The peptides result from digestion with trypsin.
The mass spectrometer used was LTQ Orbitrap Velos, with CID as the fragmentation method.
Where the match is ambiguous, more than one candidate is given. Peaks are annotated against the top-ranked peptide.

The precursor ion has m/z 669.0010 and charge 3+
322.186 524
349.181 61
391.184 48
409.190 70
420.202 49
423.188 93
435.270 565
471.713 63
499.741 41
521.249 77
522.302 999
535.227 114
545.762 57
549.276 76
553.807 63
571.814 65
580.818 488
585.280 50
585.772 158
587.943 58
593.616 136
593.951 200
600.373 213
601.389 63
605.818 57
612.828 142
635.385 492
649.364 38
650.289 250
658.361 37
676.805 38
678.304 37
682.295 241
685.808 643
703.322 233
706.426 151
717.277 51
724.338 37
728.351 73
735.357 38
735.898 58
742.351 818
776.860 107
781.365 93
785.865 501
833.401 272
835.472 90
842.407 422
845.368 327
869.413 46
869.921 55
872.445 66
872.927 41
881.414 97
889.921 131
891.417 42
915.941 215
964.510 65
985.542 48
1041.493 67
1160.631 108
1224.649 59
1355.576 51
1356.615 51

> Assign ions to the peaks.
322.186,y2 +FR
435.270,y3 +L
522.302,y4 +S
635.385,y5 +L
706.426,y6 +A
835.472,y7 +E
964.510,y8 +E
1160.631,y10 +PV
580.818,y10++
845.368,b7
423.188,b7++
471.713,b8++ +P
1041.493,b9 +V
521.249,b9++
585.772,b10++ +E
650.289,b11++ +E
685.808,b12++ +A
742.351,b13++ +L
785.865,b14++ +S
842.407,b15++ +L
915.941,b16++ +F
571.814,y10-H2O++
676.805,b12-H2O++
776.860,b14-H2O++
833.401,b15-H2O++

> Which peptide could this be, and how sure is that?
KQ(deam)PEM(ox)DVPVEEALSLFR
Match probability: 0.95

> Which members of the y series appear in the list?
y2, y3, y4, y5, y6, y7, y8 and y10.

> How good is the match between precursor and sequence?
Taking 669.0031 as the calculated m/z, the error equals -3.1 ppm.

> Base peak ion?
The peak at m/z 522.302 is y4: the last 4 residues (SLFR), charge 1+.